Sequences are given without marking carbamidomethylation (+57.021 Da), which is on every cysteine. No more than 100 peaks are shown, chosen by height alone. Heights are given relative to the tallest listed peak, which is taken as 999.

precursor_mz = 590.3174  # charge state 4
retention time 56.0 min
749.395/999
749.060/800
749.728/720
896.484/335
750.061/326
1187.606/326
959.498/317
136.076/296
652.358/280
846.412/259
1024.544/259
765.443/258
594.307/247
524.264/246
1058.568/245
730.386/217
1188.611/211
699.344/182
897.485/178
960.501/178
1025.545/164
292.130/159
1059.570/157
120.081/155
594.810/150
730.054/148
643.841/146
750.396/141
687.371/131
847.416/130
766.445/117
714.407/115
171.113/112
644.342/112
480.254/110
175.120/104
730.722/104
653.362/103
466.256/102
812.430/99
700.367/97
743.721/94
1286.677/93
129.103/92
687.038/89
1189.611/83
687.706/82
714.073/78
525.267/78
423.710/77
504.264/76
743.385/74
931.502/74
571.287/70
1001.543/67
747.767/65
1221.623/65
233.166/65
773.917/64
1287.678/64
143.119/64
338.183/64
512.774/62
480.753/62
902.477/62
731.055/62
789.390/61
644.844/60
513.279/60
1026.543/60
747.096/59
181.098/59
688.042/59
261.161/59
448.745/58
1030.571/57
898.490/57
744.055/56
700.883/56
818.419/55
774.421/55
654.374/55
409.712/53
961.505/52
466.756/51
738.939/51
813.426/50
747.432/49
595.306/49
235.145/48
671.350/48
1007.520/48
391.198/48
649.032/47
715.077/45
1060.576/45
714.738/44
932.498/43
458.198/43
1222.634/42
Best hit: LGEDRIQFLVYQM[Oxidation]LKGLRY
Confidence: fairly high
Elemental formula: C108H172N28O29S; Matched intensity: 67%; Bond coverage: 11 of 18; Organism: Homo sapiens
What each peak is: 338.18 (y2); 896.48 (y7); 448.75 (y7 2+); 1024.54 (y8); 512.77 (y8 2+); 1187.61 (y9); 594.31 (y9 2+); 1286.68 (y10); 643.84 (y10 2+); 773.92 (y12 2+); 687.04 (y16 3+); 730.05 (y17 3+); 749.06 (y18 3+); 171.11 (b2); 571.29 (b5); 812.43 (b7); 959.50 (b8); 480.25 (b8 2+); 1007.52 (y8-NH3); 504.26 (y8-NH3 2+); 143.12 (a2); 233.17 (internal FL-CO); 261.16 (internal FL); 292.13 (internal YQ); 391.20 (internal VYQ); 458.20 (internal GEDR); 513.28 (internal DRIQ); 120.08 (F immonium); 136.08 (Y immonium); 480.75 (b8 2+ isotope); 594.81 (y9 2+ isotope); 595.31 (y9 2+ 2nd isotope); 644.34 (y10 2+ isotope); 644.84 (y10 2+ 2nd isotope); 687.37 (y16 3+ isotope); 687.71 (y16 3+ 2nd isotope); 688.04 (y16 3+ 3rd isotope); 730.39 (y17 3+ isotope); 730.72 (y17 3+ 2nd isotope); 731.06 (y17 3+ 3rd isotope); 749.40 (y18 3+ isotope); 749.73 (y18 3+ 2nd isotope); 750.06 (y18 3+ 3rd isotope); 774.42 (y12 2+ isotope); 813.43 (b7 isotope); 897.49 (y7 isotope); 898.49 (y7 2nd isotope); 960.50 (b8 isotope); 961.51 (b8 2nd isotope); 1025.55 (y8 isotope); 1026.54 (y8 2nd isotope); 1188.61 (y9 isotope); 1189.61 (y9 2nd isotope); 1287.68 (y10 isotope)

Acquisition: The sample was prepared from Homo sapiens. Ions fragmented via HCD.